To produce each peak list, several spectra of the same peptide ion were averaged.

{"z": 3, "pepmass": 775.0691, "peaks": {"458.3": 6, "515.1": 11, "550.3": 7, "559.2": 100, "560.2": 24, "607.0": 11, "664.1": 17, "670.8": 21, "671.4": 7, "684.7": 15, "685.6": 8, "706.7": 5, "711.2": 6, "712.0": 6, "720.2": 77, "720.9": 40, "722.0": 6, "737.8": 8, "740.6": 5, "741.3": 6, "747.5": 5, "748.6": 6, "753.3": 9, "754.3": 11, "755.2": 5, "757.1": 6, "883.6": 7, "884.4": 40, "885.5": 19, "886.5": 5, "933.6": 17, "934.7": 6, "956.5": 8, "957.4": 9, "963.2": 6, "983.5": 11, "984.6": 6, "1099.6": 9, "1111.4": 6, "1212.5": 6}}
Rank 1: AEEEADKAIAALQVLPDTPWR
Conf.: high
Formula: C103H163N27O34
Monoisotopic mass: 2322.1856 Da
Matched intensity: 70%
Bonds covered: 9 of 20
Protein match: Octaprenyl diphosphate synthase (ispB, P0AD57)
Residues: 288-308
Taxon: Escherichia coli
Order not shown by the fragments: A1-A8, L15-D17, P19-R21
Identified fragments: 458.3: y3, 515.1: b10++, 550.3: b11++, 559.2: y4, 560.2: y4 13C, 607.0: b12++, 670.8: b13++, 720.2: b14++, 740.6: y13++, 753.3: y6-H2O, 754.3: y6-NH3, 884.4: y7, 885.5: y7 13C, 933.6: b18++, 957.4: b9, 983.5: y8, 984.6: y8 13C, 1099.6: b11, 1111.4: y9, 1212.5: b12

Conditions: The sample was prepared from Escherichia coli. The experiment used CID for fragmentation. The fragment scans are low resolution (about ±0.5 m/z).